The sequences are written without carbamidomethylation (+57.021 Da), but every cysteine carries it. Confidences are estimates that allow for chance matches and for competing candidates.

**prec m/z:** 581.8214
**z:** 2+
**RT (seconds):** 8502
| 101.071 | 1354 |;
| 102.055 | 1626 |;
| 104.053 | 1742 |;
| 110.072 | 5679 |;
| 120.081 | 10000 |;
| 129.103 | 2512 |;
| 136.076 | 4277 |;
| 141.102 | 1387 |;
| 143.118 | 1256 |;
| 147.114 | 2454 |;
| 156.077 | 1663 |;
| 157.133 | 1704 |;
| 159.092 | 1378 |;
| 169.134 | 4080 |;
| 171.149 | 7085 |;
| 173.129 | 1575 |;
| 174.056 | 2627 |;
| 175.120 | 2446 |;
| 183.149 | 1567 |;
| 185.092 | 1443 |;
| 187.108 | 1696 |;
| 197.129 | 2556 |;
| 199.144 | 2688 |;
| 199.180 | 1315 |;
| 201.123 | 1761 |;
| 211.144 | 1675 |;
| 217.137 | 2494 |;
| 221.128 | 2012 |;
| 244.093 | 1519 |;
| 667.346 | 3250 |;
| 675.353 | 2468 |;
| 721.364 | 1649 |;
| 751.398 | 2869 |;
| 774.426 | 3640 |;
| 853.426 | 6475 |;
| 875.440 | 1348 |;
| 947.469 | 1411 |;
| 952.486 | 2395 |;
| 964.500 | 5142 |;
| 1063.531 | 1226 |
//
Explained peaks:
175.120  y_1
667.346  y_5
853.426  y_6
952.486  y_7
211.144  b_2
875.440  b_7
183.149  a_2
102.055  immonium E
136.076  immonium Y
159.092  immonium W
Putative peptide: IPVWYESLR 90%
Modifications: none
Calculated monoisotopic mass: 1161.6182 Da
Intensity explained: 25%
Cleavages seen: 5 of 8
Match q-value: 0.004
From protein: Translocator protein (TSPO, A0A8V0YBR3)
Residues: 272-280
Protein's organism: Gallus gallus
Neutral mass: 1161.628 Da
Order not fixed by the main ion series: I1-P2, Y5-S7

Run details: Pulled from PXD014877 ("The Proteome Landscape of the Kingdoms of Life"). Recorded for this sample: organism: Gallus gallus; fraction: high-pH fraction 7. The protein sample was treated with trypsin for digestion. Fragmentation: HCD; instrument: Q Exactive.